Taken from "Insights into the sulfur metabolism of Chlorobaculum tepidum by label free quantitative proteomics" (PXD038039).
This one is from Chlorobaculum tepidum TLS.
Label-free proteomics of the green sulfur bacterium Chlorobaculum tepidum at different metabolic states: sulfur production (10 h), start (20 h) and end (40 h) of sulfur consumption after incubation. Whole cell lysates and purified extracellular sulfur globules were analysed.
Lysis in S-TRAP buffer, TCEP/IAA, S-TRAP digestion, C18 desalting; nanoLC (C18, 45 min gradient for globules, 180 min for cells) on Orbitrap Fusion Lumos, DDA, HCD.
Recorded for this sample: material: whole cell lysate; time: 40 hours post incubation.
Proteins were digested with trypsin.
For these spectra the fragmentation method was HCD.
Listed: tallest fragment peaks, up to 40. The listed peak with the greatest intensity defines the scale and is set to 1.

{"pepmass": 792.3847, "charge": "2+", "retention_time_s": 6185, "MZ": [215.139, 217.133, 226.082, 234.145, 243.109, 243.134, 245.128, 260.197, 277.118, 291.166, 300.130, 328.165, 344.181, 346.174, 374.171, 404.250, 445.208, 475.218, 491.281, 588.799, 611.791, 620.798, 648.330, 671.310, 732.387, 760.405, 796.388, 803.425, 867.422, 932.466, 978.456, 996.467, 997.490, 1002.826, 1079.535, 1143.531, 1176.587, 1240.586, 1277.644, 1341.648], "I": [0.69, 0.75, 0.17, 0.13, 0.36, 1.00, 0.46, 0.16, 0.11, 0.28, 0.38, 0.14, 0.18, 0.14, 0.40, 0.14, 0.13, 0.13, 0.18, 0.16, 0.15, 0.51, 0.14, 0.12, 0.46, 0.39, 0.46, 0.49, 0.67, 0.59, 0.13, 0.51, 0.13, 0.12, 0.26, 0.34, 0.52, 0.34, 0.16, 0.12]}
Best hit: IETPFEAGTM(ox)SIGSK (prob. 99%)
Formula: C68H110N16O25S
Intensity explained: 82%
Protein match: prolyl oligopeptidase (CT1301, Q8KCV9)
Organism: Chlorobaculum tepidum
Residues whose order the peaks leave open: I1-E2, G8-M10, S14-K15
Interpreted peaks: a2 = 215.139, PF-CO internal = 217.133, y2 = 234.145, b2 = 243.134, PF internal = 245.128, FE internal = 277.118, y3 = 291.166, TPF-H2O internal = 328.165, b3 = 344.181, TPF internal = 346.174, PFE internal = 374.171, y4 = 404.250, PFEA internal = 445.208, ETPF internal = 475.218, y5 = 491.281, y12-CH4SO²⁺ = 588.799, y12-H2O²⁺ = 611.791, y12²⁺ = 620.798, y8-CH4SO = 732.387, y8 = 796.388, y9-CH4SO = 803.425, y9 = 867.422, y10-CH4SO = 932.466, y10-H2O = 978.456, y10 = 996.467, y11-CH4SO = 1079.535, y11 = 1143.531, y12-CH4SO = 1176.587, y12 = 1240.586